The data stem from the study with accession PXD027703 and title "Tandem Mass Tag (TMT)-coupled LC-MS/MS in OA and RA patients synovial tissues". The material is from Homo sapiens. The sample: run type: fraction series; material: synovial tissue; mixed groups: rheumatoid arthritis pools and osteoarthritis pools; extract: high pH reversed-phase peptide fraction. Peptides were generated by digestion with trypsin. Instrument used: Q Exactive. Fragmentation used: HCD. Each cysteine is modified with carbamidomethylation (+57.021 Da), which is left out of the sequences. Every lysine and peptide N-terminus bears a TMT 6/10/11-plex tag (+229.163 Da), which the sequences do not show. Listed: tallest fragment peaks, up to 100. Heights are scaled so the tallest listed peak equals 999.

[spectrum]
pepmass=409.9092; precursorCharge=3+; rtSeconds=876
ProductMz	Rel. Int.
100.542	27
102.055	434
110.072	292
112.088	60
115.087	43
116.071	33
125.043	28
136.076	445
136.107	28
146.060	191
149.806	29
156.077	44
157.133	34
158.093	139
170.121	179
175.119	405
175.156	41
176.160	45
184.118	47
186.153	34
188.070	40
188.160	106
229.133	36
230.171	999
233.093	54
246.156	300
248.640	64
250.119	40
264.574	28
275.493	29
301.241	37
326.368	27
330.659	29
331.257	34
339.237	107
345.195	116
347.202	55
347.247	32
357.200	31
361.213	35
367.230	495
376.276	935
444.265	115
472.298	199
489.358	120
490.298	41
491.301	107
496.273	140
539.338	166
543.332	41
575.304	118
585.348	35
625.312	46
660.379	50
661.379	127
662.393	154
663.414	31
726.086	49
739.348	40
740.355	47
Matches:
  HEGIADK | 30%
  HEGLADK | 30%
Measured neutral mass: 1226.706 Da
Explained peaks (best match):
ion	m/z
whole tag	230.17
y1	376.28
b1	367.23
imm(E)	102.06
y2(2+)	246.16
imm(H)	110.07
b2	496.27
a1	339.24
y2	491.30
b2(2+)	248.64
b1(2+)	184.12